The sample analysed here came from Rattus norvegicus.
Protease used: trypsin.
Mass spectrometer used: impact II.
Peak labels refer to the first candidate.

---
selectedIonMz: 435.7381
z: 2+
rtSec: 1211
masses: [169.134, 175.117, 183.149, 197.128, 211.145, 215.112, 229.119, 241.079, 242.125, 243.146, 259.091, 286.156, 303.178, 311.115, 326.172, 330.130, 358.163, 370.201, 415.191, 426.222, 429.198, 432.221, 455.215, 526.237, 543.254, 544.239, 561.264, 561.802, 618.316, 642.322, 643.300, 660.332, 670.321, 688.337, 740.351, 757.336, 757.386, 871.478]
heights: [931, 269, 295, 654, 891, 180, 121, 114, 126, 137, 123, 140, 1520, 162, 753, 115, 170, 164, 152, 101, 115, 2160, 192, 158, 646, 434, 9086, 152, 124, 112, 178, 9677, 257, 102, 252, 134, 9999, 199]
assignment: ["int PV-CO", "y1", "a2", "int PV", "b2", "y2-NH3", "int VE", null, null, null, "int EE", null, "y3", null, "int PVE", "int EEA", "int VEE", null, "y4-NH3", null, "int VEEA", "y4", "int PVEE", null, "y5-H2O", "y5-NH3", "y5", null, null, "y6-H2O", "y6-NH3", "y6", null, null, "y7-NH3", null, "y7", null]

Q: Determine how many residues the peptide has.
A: The peptide has 8 residues.

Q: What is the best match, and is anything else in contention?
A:
1. LPVEEAGR (almost certain, 99%)

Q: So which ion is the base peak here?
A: m/z 757.386 = y7; the last 7 residues (PVEEAGR), charge 1+.

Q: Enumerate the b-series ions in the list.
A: b2.

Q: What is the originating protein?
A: Catalase (Cat, P04762), residues 245 to 252.

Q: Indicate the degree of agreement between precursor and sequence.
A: From the calculated m/z, 435.7376, an error of +1.1 ppm follows.